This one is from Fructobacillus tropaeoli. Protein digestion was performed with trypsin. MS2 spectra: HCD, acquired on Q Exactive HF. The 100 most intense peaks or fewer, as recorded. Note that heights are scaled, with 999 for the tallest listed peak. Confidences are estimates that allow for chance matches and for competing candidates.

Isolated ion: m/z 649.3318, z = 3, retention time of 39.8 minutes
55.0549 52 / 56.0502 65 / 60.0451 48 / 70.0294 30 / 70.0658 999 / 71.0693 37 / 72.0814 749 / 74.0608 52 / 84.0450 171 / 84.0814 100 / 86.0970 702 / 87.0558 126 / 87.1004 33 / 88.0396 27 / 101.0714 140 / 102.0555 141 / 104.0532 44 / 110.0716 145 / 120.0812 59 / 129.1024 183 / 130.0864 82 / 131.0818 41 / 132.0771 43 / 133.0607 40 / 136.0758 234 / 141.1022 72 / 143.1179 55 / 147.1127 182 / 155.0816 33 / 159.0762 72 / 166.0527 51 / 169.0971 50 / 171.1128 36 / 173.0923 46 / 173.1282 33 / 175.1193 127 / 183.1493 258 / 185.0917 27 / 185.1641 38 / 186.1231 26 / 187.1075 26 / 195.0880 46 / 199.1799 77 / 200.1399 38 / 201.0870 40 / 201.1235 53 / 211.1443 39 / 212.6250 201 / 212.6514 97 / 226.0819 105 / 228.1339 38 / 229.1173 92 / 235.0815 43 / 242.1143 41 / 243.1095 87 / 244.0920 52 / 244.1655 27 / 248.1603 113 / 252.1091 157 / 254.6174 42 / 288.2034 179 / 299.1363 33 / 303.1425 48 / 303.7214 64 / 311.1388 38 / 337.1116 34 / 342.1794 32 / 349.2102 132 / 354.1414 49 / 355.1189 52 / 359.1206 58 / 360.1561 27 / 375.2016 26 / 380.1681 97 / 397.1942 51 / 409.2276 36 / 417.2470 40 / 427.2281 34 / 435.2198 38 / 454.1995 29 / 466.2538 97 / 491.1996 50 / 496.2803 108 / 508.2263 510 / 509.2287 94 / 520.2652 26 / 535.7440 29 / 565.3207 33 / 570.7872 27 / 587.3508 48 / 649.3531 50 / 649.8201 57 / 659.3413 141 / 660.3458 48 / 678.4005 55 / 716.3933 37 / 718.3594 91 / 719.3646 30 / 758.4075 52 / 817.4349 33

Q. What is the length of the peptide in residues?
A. Length: 16 residues.

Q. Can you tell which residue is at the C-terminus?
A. The residue is lysine (K).

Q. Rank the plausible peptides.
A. {"NHQQPIVENQVYFTTK": "99%"}

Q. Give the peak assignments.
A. 70.07 (Imm-P) | 72.08 (Imm-V) | 86.10 (Imm-L/I) | 508.23 (b4) | 183.15 (int(PI-CO)) | 136.08 (Imm-Y) | 129.10 (y1-H2O) | 147.11 (y1) | 84.05 (Imm-E-H2O) | 252.11 (b2) | 110.07 (Imm-H) | 659.34 (y5) | 102.06 (Imm-E) | 101.07 (Imm-Q) | 349.21 (y3) | 87.06 (a1) | 248.16 (y2) | 496.28 (y4) | 226.08 (int(EN-H2O)) | 84.08 (Imm-K-NH3) | 380.17 (b3) | 509.23 (b4 isotope) | 229.12 (int(VE)) | 718.36 (b6) | 243.11 (int(NQ)) | 130.09 (y1-NH3) | 120.08 (Imm-F) | 201.12 (int(VE-CO)) | 758.41 (y6) | 74.06 (y1 2+) | 244.09 (int(EN)) | 491.20 (b4-NH3) | 660.35 (y5 isotope) | 303.14 (b5 2+) | 235.08 (b2-NH3) | 254.62 (b4 2+) | 211.14 (int(PI)) | 200.14 (int(QV-CO)) | 228.13 (int(QV)) | 435.22 (y7-NH3 2+) | 311.14 (int(YF)) | 71.07 (Imm-P isotope) | 87.10 (Imm-L/I isotope) | 817.43 (b7) | 342.18 (int(NQV)) | 719.36 (b6 isotope)

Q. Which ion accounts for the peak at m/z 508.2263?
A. The peak at m/z 508.2263 belongs to b4, i.e. the first 4 residues (NHQQ), charge 1+.